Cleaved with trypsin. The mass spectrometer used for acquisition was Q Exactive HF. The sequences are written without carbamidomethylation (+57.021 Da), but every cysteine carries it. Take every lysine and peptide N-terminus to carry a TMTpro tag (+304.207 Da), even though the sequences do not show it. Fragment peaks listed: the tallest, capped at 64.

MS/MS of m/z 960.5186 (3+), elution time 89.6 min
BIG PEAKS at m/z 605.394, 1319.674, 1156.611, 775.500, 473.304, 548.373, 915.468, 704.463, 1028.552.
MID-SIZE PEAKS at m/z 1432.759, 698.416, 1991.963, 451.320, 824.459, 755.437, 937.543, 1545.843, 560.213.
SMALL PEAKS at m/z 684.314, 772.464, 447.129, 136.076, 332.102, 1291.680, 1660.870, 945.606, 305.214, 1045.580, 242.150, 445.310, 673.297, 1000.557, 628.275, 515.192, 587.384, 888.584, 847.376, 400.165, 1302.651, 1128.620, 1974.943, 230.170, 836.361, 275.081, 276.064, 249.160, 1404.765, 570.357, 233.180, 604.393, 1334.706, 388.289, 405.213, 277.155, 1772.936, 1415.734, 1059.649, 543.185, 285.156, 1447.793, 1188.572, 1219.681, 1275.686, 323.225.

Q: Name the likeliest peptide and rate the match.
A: PAPQGCLQYILDCNGIAVGPK
Probability correct: 99%

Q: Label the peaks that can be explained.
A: 136.076 is Y immonium, 242.150 is LQ internal, 249.160 is YI-CO internal, 275.081 is CN internal, 276.064 is DC internal, 277.155 is YI internal, 285.156 is NGI internal, 305.214 is intact tag, 332.102 is CNG internal, 405.213 is LQY internal, 445.310 is a2, 447.129 is DCNG internal, 451.320 is y1, 473.304 is b2, 548.373 is y2, 570.357 is b3, 587.384 is y3-H2O, 605.394 is y3, 684.314 is PQGCLQ internal, 698.416 is b4, 704.463 is y4, 755.437 is b5, 775.500 is y5, 888.584 is y6, 915.468 is b6, 945.606 is y7, 1000.557 is a7, 1028.552 is b7, 1059.649 is y8, 1128.620 is a8, 1156.611 is b8, 1219.681 is y9, 1291.680 is a9, 1302.651 is b9-NH3, 1319.674 is b9, 1334.706 is y10, 1404.765 is a10, 1415.734 is b10-NH3, 1432.759 is b10, 1447.793 is y11, 1545.843 is b11, 1660.870 is b12, 1974.943 is b15-NH3, 1991.963 is b15

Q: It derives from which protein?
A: Synapsin-2 (Syn2, A6IKY0), residues 454 to 474.